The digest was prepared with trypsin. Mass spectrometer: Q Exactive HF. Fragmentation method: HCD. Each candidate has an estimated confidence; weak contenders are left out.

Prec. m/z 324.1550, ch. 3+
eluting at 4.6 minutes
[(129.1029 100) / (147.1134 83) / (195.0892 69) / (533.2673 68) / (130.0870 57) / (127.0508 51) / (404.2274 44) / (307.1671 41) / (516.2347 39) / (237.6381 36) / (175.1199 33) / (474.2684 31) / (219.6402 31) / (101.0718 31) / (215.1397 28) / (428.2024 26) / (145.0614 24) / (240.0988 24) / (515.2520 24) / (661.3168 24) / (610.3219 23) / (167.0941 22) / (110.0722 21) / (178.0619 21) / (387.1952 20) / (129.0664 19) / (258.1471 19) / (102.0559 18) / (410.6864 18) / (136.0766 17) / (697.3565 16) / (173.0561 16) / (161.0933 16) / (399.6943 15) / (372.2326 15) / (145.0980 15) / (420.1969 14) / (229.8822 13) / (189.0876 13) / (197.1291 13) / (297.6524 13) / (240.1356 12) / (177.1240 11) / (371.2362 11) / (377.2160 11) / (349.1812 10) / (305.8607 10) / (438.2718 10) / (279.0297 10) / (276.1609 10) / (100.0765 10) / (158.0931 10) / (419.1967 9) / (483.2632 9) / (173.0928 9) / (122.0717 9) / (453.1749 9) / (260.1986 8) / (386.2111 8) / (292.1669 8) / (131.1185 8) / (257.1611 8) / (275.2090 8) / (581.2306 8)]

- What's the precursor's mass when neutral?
  (m/z − 1.00728) × 3 = 969.443 Da.

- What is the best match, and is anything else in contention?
  GDTSGDYKK
Chance of being right: 99%
Not ruled out: none found

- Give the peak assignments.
  y1-18 = 129.10 | y1 = 147.11 | y1-17 = 130.09 | y3(2+) = 219.64 | a2 = 145.06 | y5 = 610.32 | Y immonium = 136.08 | y6 = 697.36 | b2 = 173.06 | y6(2+) = 349.18 | y3 = 438.27 | y2 = 275.21

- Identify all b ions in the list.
  b2.

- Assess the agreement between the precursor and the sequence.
  Using the theoretical m/z of 324.1541, one obtains an error of +2.9 ppm.

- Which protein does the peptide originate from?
  Annexin A5 (ANXA5, P08758), residues 302 to 310.

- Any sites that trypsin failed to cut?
  The sequence shows 1: after K8.